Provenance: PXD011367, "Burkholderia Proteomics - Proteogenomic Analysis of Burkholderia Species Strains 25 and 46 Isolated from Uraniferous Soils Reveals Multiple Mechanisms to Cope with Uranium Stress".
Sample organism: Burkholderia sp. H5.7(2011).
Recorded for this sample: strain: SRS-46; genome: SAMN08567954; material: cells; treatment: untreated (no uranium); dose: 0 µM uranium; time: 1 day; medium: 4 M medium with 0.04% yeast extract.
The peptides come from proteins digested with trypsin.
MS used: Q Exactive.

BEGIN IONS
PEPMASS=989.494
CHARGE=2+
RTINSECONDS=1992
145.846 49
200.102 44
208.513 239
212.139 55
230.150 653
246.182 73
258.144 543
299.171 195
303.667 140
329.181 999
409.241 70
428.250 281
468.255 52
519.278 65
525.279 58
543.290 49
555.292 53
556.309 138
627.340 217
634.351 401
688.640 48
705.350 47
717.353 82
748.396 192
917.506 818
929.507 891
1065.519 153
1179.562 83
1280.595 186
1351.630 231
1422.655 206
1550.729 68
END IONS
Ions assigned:
200.102,int(QA)
230.150,a2
246.182,y2
258.144,b2
299.171,int(AVQ)
329.181,b3
409.241,y3
428.250,b4
556.309,b5
627.340,b6
634.351,y5
748.396,y6
1065.519,y9
1179.562,y10
1280.595,y11
1351.630,y12
1550.729,y14
First choice: [+57.0215]-SIAVQAATNTTDNPQYVK (confidence 0.75)
Neutral mass: 1976.973 Da